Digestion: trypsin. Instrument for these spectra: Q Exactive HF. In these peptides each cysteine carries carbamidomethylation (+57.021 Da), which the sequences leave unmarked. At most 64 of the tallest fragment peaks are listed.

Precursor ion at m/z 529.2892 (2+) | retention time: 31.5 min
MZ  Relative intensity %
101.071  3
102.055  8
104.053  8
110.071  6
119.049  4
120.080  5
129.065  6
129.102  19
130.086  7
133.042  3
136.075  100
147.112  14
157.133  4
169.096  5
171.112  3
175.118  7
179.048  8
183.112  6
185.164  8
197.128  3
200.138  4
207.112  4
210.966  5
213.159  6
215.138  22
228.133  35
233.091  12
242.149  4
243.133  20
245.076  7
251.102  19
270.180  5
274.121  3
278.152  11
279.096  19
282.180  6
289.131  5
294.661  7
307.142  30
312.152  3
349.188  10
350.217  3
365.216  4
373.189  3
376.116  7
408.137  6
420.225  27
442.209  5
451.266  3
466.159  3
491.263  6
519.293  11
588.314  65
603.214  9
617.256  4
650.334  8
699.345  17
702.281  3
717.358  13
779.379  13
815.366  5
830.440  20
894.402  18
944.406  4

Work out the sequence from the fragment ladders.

Charge 2+ and m/z 529.2892 put the neutral mass of the precursor at 1056.564 Da.

In the y series, reading runs from the C-terminus and begins at water plus a proton (19.018):
y1 147.112: +128.094 = K
y2 307.142: +160.030 = C(+57.02)
y3 420.225: +113.083 = L/I
y4 491.263: +71.038 = A
y5 588.314: +97.051 = P
y6 717.358: +129.044 = E
y7 830.440: +113.082 = L/I
End of the y ladder to MH+: 227.13 = a gap that could be A + R, or L/I + N, or Q + V

From the N-terminus, the b series, with one proton (1.007) as its origin:
b? 129.065: +128.058 = a gap that could be Q, or A + G
b? 228.133: +99.068 = V

What the steps support is [128.058 Da]VLEPALCK; they leave the rest open. I and L are not distinguished.

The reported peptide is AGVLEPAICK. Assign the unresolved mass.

Gap 128.058 -> AG (128.059)
Total: 1056.564 Da calculated, 1056.564 Da from the precursor.

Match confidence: very strong
Fragment assignments: 147.112 (y1), 307.142 (y2), 420.225 (y3), 491.263 (y4), 588.314 (y5), 294.661 (y5^2+), 717.358 (y6), 830.440 (y7), 129.065 (b2), 228.133 (b3), 129.102 (y1-H2O), 130.086 (y1-NH3), 289.131 (y2-H2O), 699.345 (y6-H2O), 101.071 (a2), 200.138 (a3), 270.180 (GVL internal), 282.180 (PAI internal), 442.209 (PAIC internal), 102.055 (immonium E), 133.042 (immonium C(cam))
Looks chimeric with: YDEMVAAMK/2 at m/z 529.24, with 278.152 (y2), 279.096 (b2), 349.188 (y3), 408.137 (b3), 519.293 (y5), 650.334 (y6), 779.379 (y7), 894.402 (y8)